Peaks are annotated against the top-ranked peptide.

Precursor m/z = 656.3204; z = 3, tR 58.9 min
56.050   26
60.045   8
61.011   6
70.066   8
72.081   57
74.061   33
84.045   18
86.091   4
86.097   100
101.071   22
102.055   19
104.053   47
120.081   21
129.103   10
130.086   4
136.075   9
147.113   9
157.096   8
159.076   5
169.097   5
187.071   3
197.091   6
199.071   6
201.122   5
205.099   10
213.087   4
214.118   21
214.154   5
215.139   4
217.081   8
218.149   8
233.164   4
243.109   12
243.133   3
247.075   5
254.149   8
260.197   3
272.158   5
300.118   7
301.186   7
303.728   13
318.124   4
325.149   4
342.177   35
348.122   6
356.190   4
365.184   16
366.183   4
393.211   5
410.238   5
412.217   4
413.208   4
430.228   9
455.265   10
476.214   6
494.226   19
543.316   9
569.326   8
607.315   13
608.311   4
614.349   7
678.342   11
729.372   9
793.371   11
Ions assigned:
mz,ion
147.113,y1 +K
74.061,y1^2
218.149,y2 +A
365.184,y3 +M(ox)
494.226,y4 +E
607.315,y5 +I
678.342,y6 +A
793.371,y7 +D
214.118,b2 +VN
342.177,b3 +Q
455.265,b4 +I
129.103,y1-H2O
130.086,y1-NH3
201.122,y2-NH3
301.186,y3-CH4SO
430.228,y4-CH4SO
476.214,y4-H2O
543.316,y5-CH4SO
614.349,y6-CH4SO
729.372,y7-CH4SO
197.091,b2-NH3
325.149,b3-NH3
159.076,int. GT
187.071,int. DA
199.071,int. SE-H2O
215.139,int. TL
217.081,int. SE
243.109,int. NQ
243.133,int. IE
247.075,int. MD
254.149,int. IGT-H2O
272.158,int. IGT
348.122,int. TMD
356.190,int. NQI
60.045,immonium S
72.081,immonium V
84.045,immonium E-H2O
86.097,immonium L/I
101.071,immonium Q
102.055,immonium E
104.053,immonium M
Sequence: VNQIGTLSETMDAIEM(ox)AK - near certain
Modifications: oxidation on M16
Calculated monoisotopic mass: 1965.9387 Da
Matched intensity: 78%
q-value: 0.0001
Protein match: Enolase (eno, A0A3F3HFR4)
Taxon: Fructobacillus tropaeoli
Residues the ladder does not order: V1-N2, G5-M11

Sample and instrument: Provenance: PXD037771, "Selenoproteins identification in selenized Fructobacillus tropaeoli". Sample species: Fructobacillus tropaeoli. Sample conditions: strain: CRL 2034; material: cell-free extract; medium: MRSf; time: 24 h growth; extract: size-exclusion chromatography selenium peak fraction, trypsin digest. The sample was digested using trypsin. Fragmentation was carried out by HCD, with Q Exactive HF as the instrument.